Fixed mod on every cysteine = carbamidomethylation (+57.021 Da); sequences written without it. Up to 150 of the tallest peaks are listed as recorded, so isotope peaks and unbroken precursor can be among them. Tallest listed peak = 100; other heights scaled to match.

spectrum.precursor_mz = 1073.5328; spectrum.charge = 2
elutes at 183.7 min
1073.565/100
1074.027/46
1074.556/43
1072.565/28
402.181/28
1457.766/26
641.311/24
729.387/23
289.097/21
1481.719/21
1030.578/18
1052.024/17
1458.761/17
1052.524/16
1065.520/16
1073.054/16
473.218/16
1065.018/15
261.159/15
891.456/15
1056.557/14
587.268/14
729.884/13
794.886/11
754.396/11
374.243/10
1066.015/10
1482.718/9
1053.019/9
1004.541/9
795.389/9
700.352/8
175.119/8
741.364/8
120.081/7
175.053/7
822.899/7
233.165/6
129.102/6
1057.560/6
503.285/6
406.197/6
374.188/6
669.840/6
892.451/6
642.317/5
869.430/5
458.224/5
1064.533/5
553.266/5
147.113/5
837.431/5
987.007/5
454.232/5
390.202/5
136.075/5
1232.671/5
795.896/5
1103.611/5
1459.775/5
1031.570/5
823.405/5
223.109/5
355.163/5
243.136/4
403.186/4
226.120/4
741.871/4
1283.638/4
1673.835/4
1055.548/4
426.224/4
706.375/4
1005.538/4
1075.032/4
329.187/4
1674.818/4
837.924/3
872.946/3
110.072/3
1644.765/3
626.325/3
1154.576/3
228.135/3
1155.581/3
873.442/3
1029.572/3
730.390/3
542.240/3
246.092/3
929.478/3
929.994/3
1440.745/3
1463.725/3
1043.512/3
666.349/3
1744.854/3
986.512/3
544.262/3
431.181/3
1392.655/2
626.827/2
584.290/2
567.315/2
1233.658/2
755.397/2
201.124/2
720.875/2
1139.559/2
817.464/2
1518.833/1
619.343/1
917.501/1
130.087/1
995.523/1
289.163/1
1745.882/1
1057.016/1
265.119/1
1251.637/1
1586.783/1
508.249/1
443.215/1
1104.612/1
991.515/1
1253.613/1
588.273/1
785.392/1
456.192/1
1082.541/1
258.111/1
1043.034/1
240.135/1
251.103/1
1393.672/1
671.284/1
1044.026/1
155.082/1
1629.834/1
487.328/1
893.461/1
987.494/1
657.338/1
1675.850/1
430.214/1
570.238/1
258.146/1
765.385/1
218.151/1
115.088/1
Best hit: (carb)-MNLASEPQEVLHIGSAHNR
P(correct): 0.99
Competing matches: none found
Mods: carbamylation on the N-terminus
Chemical formula: C89H144N30O30S
Protein match: PDZ and LIM domain protein 1 (PDLIM1, O00151)
Position in protein: 104-122
Precursor neutral mass: 2145.051 Da
Labelled peaks: 402.18: b3+, 1457.77: y13+, 641.31: y6+, 729.39: y13++, 289.10: b2+, 1458.76: y13+ isotope, 1065.52: p-NH3++ isotope, 473.22: b4+, 1065.02: p-NH3++, 891.46: y8+, 729.88: y13++ isotope, 754.40: y7+, 1066.02: p-NH3++ 2nd isotope, 1004.54: y9+, 175.12: y1+, 175.05: b1+, 374.19: a3+, 642.32: y6+ isotope, 1064.53: p-H2O++, 837.43: y15++, 987.01: y18++ isotope, 454.23: int(PQEV), 1103.61: y10+, 1459.78: y13+ 2nd isotope, 355.16: int(EPQ), 403.19: b3+ isotope, 226.12: int(PQ), 1673.84: y15+, 426.22: y3+, 1005.54: y9+ isotope, 872.95: y16++, 110.07: immonium H, 228.14: int(NL), 873.44: y16++ isotope, 730.39: y13++ 2nd isotope, 542.24: b5-H2O+, 929.48: y17++, 1440.75: y13-NH3+, 1744.85: y16+, 986.51: y18++, 1392.66: b12+, 584.29: y5+, 567.32: int(PQEVL), 755.40: y7+ isotope, 720.88: y13-NH3++, 289.16: y2+, 1104.61: y10+ isotope, 785.39: y14-NH3++, 456.19: b4-NH3+, 258.11: int(QE), 240.14: int(IGS-H2O), 671.28: b6-H2O+, 258.15: int(IGS)

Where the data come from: Organism: Homo sapiens. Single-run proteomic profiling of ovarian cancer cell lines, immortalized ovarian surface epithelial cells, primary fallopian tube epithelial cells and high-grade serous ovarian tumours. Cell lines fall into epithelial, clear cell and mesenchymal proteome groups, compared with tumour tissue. Sample details: material: cell line; strain: KURAMOCHI. For digestion, trypsin was used. Fragmentation used: HCD.